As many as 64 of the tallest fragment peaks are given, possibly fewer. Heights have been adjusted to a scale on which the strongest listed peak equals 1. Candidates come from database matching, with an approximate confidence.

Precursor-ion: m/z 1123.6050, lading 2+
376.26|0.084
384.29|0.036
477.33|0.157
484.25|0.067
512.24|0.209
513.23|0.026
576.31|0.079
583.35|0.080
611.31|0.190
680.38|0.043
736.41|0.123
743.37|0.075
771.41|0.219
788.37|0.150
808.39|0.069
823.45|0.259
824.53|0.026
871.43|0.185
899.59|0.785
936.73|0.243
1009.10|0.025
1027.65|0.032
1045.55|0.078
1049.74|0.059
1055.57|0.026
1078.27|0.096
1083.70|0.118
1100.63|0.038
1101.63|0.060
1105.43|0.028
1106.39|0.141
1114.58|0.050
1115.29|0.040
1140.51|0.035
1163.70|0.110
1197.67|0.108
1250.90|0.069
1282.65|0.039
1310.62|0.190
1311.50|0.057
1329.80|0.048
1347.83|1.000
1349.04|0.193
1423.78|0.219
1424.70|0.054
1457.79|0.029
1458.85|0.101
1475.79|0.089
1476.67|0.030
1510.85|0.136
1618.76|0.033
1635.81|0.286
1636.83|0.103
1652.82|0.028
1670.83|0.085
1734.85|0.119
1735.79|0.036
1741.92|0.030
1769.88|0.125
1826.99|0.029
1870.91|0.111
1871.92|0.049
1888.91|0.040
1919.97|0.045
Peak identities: 376.26: y1 +K(tmt), 477.33: y2 +T, 576.31: y3 +V, 736.41: y4 +C(cam), 823.45: y5 +S, 936.73: y6 +L, 1049.74: y7 +I, 1106.39: y8 +G, 1163.70: y9 +G, 1347.83: y11 +PS, 1475.79: y12 +Q, 1635.81: y13 +C(cam), 1734.85: y14 +V, 1919.97: y16 +GQ, 384.29: b2 +(tmt)-PG, 512.24: b3 +Q, 611.31: b4 +V, 771.41: b5 +C(cam), 899.59: b6 +Q, 1083.70: b8 +PS, 1140.51: b9 +G, 1197.67: b10 +G, 1310.62: b11 +I, 1423.78: b12 +L, 1510.85: b13 +S, 1670.83: b14 +C(cam), 1769.88: b15 +V, 1870.91: b16 +T, 1329.80: y11-H2O, 1457.79: y12-H2O, 1458.85: y12-NH3, 1618.76: y13-NH3, 1652.82: b14-H2O, 484.25: a3, 583.35: a4, 743.37: a5, 871.43: a6, 1055.57: a8, 1282.65: a11, 1741.92: a15, 1114.58: precursor-H2O²⁺, 513.23: b3 M+1, 824.53: y5 M+1, 1311.50: b11 M+1, 1424.70: b12 M+1, 1476.67: y12 M+1, 1636.83: y13 M+1, 1735.79: y14 M+1, 1871.92: b16 M+1
First choice: (tmt)-PGQVC(cam)QPSGGILSC(cam)VTK(tmt)
Confidence: 99%
Chemical formula: C90[13C]8H166N24[15N]2O29S2; Theoretical neutral mass: 2245.1965 Da; Mass error: -0.4 ppm; Share of listed intensity explained: 87%; Bonds covered: 15 of 16; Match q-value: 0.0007; Protein match: IgGFc-binding protein (FCGBP, Q9Y6R7); Order not shown by the fragments: P7-S8

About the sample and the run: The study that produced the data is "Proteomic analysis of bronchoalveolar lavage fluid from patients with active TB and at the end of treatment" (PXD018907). The sample material stems from Homo sapiens. Sample conditions: material: bronchoalveolar lavage fluid supernatant; mixed groups: active TB pretreatment and end of treatment in one TMT set; extract: albumin and IgG depleted, C18 StageTip fractionated peptides; fraction: fraction 8. Peptides were produced with trypsin as the protease. Instrument: Orbitrap Fusion Lumos; fragmentation: CID. Fragment masses are of low resolution, good to about 0.5 m/z.